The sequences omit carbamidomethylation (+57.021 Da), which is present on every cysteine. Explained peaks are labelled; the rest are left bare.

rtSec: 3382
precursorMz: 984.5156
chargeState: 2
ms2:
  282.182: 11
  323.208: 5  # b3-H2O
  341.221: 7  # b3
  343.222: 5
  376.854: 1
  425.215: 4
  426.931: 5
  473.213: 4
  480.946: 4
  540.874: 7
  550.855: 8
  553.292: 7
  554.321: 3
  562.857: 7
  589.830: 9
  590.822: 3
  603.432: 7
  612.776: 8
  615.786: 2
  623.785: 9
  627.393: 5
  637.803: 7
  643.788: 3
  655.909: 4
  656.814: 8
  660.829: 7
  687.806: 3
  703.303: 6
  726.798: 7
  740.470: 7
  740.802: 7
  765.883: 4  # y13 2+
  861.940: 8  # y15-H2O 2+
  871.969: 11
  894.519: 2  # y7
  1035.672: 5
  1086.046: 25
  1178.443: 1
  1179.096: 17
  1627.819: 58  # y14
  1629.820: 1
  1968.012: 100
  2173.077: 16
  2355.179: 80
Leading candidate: NLIPSATDFDIIDKFMK
Conf.: good
Mods: none
Chemical formula: C90H142N20O27S
Precursor neutral mass: 1967.017 Da

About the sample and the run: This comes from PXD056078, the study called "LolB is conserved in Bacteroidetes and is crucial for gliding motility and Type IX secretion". Sampled organism(s): Flavobacterium johnsoniae. Proteins were cut into peptides with trypsin. The instrument was timsTOF Pro.